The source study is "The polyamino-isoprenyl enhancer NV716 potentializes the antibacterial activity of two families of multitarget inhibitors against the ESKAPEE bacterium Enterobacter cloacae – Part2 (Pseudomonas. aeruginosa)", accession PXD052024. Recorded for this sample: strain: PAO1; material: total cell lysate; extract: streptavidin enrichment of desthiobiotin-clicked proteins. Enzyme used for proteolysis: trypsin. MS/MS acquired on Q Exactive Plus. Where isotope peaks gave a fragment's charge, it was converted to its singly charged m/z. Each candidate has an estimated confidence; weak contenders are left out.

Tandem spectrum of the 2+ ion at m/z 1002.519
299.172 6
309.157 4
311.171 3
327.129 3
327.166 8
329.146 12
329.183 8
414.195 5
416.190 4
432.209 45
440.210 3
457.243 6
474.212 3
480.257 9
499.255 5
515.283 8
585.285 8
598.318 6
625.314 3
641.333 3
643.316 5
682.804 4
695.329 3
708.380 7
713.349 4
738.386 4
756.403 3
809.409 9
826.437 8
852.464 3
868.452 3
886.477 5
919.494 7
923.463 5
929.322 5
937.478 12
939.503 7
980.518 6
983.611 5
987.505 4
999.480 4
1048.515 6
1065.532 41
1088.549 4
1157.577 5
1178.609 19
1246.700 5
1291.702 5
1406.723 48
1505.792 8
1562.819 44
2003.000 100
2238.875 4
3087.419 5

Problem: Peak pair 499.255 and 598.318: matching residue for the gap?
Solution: For a gap of 99.063, the match is valine (V), with residue mass 99.068.

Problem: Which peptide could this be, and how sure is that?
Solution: AADALGVDLIQQTEVTGFR (99%)

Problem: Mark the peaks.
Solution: 480.26 -> y4; 708.38 -> y6; 809.41 -> y7; 937.48 -> y8; 1065.53 -> y9; 1178.61 -> y10; 1291.70 -> y11; 1406.72 -> y12; 1505.79 -> y13; 1562.82 -> y14; 329.15 -> b4; 499.26 -> b6; 598.32 -> b7; 713.35 -> b8; 826.44 -> b9; 939.50 -> b10; 1048.52 -> y9-NH3; 695.33 -> b8-H2O

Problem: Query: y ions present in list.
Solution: y4, y6, y7, y8, y9, y10, y11, y12, y13 and y14.